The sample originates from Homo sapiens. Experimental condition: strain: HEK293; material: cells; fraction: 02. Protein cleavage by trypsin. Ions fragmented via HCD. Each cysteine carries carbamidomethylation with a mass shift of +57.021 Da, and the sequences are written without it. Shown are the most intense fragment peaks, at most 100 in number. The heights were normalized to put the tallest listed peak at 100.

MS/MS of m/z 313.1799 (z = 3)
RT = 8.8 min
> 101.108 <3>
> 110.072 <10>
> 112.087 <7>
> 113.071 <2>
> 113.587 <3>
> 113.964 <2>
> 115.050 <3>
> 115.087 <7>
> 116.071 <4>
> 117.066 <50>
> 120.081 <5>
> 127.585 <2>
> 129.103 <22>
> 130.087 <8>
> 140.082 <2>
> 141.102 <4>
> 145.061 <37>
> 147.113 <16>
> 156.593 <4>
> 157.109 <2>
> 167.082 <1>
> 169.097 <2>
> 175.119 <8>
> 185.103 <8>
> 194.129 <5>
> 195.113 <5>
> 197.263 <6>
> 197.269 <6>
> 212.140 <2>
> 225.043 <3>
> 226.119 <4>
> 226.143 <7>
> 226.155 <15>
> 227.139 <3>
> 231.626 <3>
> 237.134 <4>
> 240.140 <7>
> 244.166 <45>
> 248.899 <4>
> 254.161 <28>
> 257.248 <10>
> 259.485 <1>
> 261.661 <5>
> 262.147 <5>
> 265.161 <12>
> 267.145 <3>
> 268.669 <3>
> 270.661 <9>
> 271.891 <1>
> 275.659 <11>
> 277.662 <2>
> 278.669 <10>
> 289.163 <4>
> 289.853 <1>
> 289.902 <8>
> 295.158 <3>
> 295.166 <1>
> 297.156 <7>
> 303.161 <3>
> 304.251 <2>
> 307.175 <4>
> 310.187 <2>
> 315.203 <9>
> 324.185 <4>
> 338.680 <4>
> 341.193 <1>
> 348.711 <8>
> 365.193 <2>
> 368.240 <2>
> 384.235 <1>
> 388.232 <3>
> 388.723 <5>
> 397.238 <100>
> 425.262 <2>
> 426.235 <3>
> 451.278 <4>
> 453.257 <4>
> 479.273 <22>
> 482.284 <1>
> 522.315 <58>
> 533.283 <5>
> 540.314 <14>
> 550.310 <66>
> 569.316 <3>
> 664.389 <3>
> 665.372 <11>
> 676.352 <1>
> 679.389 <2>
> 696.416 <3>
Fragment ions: y7++ 397.238; int(PRPQA) 550.310; a2 117.066; y2 244.166; b2 145.061; int(PR) 254.161; int(PRPQ) 479.273; y1-H2O 129.103; y1 147.113; y2-H2O 226.155; y5 540.314; y7+++ 265.161; y3 315.203; y5++ 270.661; y6++ 348.711; y1-NH3 130.087; imm R-NH3 112.087; int(PQA) 297.156; y5-NH3++ 262.147; y7-NH3++ 388.723; precursor-H2O+++ 307.175; int(PQ) 226.119; b7-H2O++ 338.680; int(AP-CO) 141.102; int(RPQA) 453.257; y4-NH3 426.235; b6-H2O++ 303.161; imm K 101.108; y2-NH3 227.139; y6 696.416; int(AP) 169.097; y6-NH3 679.389; int(SPR) 341.193; b7-H2O 676.352
Possible peptides:
#1 GSPRPQAPK: very high
PTMs: none | Formula: C40H68N14O12 | Calculated mass: 936.5141 Da | Mass error: +4.0 ppm | Bond coverage: 6 of 8 | Protein match: Nucleolar and coiled-body phosphoprotein 1 (NOLC1, Q14978) | Organism: Homo sapiens